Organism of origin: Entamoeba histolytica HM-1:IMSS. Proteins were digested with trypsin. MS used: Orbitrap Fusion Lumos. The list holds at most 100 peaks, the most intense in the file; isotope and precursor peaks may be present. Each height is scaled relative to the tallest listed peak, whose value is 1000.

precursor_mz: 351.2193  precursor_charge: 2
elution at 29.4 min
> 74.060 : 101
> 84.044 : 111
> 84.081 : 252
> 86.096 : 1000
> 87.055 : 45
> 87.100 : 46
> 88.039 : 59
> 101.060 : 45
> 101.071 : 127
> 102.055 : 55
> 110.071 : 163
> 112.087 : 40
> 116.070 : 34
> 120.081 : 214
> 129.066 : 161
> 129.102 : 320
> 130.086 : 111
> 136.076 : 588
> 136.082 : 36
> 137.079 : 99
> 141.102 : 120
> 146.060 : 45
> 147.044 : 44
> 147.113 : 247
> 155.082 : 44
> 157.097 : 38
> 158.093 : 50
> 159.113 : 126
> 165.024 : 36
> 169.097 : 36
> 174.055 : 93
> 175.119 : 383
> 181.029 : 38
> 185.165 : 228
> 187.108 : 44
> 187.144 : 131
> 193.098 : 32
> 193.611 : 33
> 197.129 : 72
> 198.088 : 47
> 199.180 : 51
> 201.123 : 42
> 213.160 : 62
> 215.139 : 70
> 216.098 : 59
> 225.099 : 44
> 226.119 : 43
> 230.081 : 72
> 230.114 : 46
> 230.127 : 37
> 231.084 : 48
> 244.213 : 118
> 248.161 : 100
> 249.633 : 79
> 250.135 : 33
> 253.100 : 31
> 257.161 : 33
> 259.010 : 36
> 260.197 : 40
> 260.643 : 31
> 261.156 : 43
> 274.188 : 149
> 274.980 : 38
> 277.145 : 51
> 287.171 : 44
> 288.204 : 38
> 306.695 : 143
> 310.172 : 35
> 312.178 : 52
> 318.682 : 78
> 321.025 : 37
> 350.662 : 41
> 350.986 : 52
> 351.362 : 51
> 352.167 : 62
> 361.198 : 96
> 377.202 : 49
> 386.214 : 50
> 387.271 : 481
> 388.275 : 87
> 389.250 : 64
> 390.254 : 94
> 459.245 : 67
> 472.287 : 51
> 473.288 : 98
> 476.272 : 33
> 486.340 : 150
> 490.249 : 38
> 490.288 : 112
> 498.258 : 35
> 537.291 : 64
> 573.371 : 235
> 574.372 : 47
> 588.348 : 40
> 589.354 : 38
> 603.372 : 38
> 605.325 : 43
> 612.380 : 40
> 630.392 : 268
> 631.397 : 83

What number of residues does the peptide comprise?
7 amino acid residues.

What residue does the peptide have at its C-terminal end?
Residue: arginine (R).

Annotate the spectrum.
mz,ion
175.119,y1 +R
274.188,y2 +V
387.271,y3 +L
486.340,y4 +V
573.371,y5 +S
630.392,y6 +G
129.066,b2 +AG
216.098,b3 +S
158.093,y1-NH3
257.161,y2-NH3
612.380,y6-H2O
306.695,y6-H2O++
198.088,b3-H2O
101.071,a2
86.096,imm L/I
112.087,imm R-NH3
87.100,imm L/I M+1
388.275,y3 M+1
574.372,y5 M+1
631.397,y6 M+1

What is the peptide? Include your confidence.
AGSVLVR 0.99